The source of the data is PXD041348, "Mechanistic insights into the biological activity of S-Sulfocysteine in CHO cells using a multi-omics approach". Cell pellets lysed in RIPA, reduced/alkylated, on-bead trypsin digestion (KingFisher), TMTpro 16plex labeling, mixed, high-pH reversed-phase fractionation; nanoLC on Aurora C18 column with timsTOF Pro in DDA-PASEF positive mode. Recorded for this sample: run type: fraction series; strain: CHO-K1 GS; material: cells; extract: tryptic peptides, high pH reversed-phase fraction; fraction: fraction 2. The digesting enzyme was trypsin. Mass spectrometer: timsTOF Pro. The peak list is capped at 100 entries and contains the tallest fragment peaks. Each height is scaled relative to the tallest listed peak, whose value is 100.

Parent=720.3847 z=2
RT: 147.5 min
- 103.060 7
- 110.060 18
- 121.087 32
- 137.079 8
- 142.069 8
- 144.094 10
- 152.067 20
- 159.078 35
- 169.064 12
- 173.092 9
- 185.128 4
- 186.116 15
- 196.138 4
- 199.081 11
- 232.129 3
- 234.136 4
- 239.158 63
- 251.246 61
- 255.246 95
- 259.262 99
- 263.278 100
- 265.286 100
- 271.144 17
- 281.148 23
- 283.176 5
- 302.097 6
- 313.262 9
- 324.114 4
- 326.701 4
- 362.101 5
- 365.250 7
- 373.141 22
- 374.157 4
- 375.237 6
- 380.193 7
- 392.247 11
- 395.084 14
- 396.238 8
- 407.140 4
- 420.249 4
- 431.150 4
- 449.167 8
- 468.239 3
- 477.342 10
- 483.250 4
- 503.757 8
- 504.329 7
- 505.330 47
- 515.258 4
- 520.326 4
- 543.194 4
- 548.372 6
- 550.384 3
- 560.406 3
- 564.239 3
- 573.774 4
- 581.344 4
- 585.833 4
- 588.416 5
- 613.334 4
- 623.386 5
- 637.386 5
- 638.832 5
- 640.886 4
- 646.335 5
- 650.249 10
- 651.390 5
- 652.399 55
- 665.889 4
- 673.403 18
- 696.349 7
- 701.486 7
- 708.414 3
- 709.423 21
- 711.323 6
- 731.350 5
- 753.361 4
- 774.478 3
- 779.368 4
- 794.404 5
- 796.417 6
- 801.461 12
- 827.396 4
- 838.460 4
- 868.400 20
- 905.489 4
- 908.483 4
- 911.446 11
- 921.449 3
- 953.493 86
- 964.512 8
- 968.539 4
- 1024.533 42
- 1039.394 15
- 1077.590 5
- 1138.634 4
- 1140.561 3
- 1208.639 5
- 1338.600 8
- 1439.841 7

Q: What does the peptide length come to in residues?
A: The peptide has 11 residues.

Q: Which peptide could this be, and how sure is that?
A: [TMTpro]-SIFGEDALANV (0.99)

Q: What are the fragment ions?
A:
y2: 232.13
b1: 392.25
a2: 477.34
b2: 505.33
b3: 652.40
b4: 709.42
y7: 731.35
b5: 838.46
b6: 953.49
b7: 1024.53
b9: 1208.64

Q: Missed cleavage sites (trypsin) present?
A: None.

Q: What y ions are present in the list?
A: y2 and y7.